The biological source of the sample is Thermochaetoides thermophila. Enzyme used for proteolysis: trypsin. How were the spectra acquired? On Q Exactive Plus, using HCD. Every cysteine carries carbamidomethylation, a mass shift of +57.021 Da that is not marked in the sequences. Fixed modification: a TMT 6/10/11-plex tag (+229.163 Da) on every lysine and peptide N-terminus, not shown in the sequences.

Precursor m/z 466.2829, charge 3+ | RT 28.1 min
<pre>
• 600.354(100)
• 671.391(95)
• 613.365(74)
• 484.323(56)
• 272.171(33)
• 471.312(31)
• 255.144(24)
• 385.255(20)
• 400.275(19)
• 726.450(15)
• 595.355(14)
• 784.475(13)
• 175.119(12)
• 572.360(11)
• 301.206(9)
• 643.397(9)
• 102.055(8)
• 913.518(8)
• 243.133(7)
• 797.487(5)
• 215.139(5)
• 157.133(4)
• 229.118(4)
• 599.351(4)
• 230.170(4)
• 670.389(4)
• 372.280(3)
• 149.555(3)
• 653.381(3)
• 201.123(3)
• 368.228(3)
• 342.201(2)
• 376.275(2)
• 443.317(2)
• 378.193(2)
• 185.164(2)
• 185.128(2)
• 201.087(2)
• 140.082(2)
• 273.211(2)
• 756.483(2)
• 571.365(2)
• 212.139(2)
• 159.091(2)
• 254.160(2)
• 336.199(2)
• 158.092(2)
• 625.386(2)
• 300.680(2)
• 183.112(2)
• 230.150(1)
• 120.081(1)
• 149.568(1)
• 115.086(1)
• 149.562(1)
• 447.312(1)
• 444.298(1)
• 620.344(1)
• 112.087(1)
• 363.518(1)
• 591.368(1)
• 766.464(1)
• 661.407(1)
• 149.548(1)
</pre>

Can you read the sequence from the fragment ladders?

The neutral mass is 1395.827 Da for the 3+ precursor at m/z 466.2829.

Here is the y series, read from the C-terminus and starting from water plus a proton (19.018):
y1 175.119: +156.101 = R
y2 272.171: +97.052 = P
y3 385.255: +113.084 = L/I
y4 484.323: +99.068 = V
y5 613.365: +129.042 = E
y6 726.450: +113.085 = L/I
y7 797.487: +71.037 = A
What remains between the final y ion and the whole peptide (MH+)? 599.35 = an unread stretch

The b ions, taken from the N-terminus, build up from a proton (1.007):
b1 301.206: +300.199 = A with the terminal +229.16
b2 400.275: +99.069 = V
b3 471.312: +71.037 = A
b4 600.354: +129.042 = E
b5 671.391: +71.037 = A
b6 784.475: +113.084 = L/I
b7 913.518: +129.043 = E

Result: AVAEALEVIPR, 1395.829 Da (calculated). The steps do not tell L from I, so the letters chosen there are not shown by the ladders.

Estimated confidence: confident
Annotation: 600.354 (b(4)) | 671.391 (b(5)) | 613.365 (y(5)) | 484.323 (y(4)) | 272.171 (y(2)) | 471.312 (b(3)) | 255.144 (y(2)-NH3) | 385.255 (y(3)) | 400.275 (b(2)) | 726.450 (y(6)) | 595.355 (y(5)-H2O) | 784.475 (b(6)) | 175.119 (y(1)) | 572.360 (a(4)) | 301.206 (b(1)) | 643.397 (a(5)) | 102.055 (imm(E)) | 913.518 (b(7)) | 243.133 (internal LE) | 797.487 (y(7)) | 215.139 (internal LE-CO) | 157.133 (internal AL-CO) | 229.118 (internal EV) | 230.170 (intact tag) | 372.280 (a(2)) | 653.381 (b(5)-H2O) | 201.123 (internal EV-CO) | 368.228 (y(3)-NH3) | 342.201 (internal LEV) | 443.317 (a(3)) | 185.128 (internal AL) | 201.087 (internal AE) | 273.211 (a(1)) | 756.483 (a(6)) | 254.160 (y(2)-H2O) | 158.092 (y(1)-NH3) | 112.087 (imm(R-NH3)) | 766.464 (b(6)-H2O)